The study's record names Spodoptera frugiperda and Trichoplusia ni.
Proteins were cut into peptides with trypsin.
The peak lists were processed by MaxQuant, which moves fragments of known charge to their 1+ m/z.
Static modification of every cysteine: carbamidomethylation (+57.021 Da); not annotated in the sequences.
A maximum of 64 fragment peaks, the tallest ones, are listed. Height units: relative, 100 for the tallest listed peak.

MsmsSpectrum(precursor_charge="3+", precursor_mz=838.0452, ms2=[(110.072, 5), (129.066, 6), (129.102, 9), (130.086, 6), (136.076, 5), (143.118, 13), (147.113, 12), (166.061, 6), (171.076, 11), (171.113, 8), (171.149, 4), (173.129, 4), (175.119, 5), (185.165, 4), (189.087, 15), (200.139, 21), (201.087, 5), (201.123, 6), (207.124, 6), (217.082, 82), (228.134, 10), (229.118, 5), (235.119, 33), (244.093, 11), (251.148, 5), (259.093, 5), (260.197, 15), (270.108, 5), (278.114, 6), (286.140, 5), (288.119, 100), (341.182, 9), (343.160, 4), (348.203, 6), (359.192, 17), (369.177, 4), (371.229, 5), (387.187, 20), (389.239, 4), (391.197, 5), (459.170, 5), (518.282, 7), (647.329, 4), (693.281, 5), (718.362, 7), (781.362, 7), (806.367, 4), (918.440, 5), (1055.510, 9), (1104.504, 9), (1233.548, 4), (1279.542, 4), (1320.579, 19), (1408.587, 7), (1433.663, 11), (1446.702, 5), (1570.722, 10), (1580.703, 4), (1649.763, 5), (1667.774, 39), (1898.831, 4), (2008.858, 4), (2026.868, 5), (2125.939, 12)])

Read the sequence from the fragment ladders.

Taking the precursor at m/z 838.0452 with its charge of 3+, we get a neutral mass of 2511.114 Da.

Reading from the C-terminal end, the y series starts at water plus a proton (19.018):
y1 147.113: +128.095 = K
y2 260.197: +113.084 = L/I
y3 389.239: +129.042 = E
y4 518.282: +129.043 = E
y5 647.329: +129.047 = E
y6 718.362: +71.033 = A
y8 918.440: +200.078 = a gap that fits A + E (order open)
y? 1104.504: +186.064 = a gap that fits W, or A + D, or E + G (order open)
y? 1233.548: +129.044 = E
y? 1320.579: +87.031 = S
y? 1433.663: +113.084 = L/I
y? 1570.722: +137.059 = H
y? 1667.774: +97.052 = P
y? 2026.868: +359.094 = a gap (residues unknown)
y? 2125.939: +99.071 = V
Step from the final y ion to the whole peptide (MH+): 386.18 = a gap (residues unknown)

b ladder, read from the N-terminal end, beginning with a proton (1.007):
b2 217.082: +216.075 = a gap that fits D + T, or E + S (order open)
b3 288.119: +71.037 = A
b4 387.187: +99.068 = V

These steps get as far as {216.075}AVV{359.094}PHLSE{186.064}{200.078}AEEELK, leaving the gaps open. Mass does not tell L from I, so L stands for either.

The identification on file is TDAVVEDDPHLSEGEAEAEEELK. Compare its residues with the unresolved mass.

TD weighs 216.075, for the gap of 216.075.
EDD weighs 359.096, for the gap of 359.094.
GE weighs 186.064, for the gap of 186.064.
AE weighs 200.080, for the gap of 200.078.
Whole peptide: calculated 2511.114 Da, measured 2511.114.

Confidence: 99%
Marked peaks: [(110.07, "immonium H"), (129.10, "y_1-H2O"), (130.09, "y_1-NH3"), (143.12, "internal AV-CO"), (147.11, "y_1"), (171.11, "internal AV"), (173.13, "internal LS-CO"), (189.09, "a_2"), (201.09, "internal EA"), (201.12, "internal LS"), (207.12, "internal PH-CO"), (217.08, "b_2"), (229.12, "internal VE"), (235.12, "internal PH"), (251.15, "internal HL"), (259.09, "internal EE"), (260.20, "y_2"), (270.11, "b_3-H2O"), (286.14, "internal DAV"), (288.12, "b_3"), (348.20, "internal PHL"), (359.19, "a_4"), (369.18, "b_4-H2O"), (371.23, "y_3-H2O"), (387.19, "b_4"), (389.24, "y_3"), (459.17, "internal VEDD"), (518.28, "y_4"), (647.33, "y_5"), (718.36, "y_6"), (918.44, "y_8"), (1104.50, "y_10"), (1233.55, "y_11"), (1320.58, "y_12"), (1433.66, "y_13"), (1570.72, "y_14"), (1649.76, "y_15-H2O"), (1667.77, "y_15"), (2008.86, "y_18-H2O"), (2026.87, "y_18"), (2125.94, "y_19")]